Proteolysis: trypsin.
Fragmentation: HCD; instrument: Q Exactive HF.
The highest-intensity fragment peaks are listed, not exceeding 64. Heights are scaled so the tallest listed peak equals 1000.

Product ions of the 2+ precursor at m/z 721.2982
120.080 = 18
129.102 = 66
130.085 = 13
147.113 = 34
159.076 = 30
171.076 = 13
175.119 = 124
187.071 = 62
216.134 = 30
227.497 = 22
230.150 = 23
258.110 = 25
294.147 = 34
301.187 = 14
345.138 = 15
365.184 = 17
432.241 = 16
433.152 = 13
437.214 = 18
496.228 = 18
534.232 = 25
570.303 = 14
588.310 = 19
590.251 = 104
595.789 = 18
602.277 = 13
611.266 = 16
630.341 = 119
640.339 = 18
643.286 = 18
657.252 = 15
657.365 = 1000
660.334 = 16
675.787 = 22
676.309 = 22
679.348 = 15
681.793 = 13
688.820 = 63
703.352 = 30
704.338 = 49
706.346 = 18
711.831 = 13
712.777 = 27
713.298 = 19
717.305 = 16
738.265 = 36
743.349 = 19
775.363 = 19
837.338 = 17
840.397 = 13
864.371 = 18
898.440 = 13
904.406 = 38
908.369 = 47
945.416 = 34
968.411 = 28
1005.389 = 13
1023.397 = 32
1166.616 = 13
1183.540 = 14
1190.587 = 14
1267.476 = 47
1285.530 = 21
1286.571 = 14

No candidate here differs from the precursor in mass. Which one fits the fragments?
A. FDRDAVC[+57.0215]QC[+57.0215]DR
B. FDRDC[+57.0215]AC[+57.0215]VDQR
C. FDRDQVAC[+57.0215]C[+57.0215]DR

The answer is A.

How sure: confident
Peak annotations: {"imm F": 120.080, "y1": 175.119, "y3-17": 433.152, "b4": 534.232, "y9^2": 590.251, "b6": 704.338, "p-17^2": 712.777, "y5": 738.265, "y6": 837.338, "b7": 864.371, "y7": 908.369, "y8-18": 1005.389, "y8": 1023.397, "b10": 1267.476}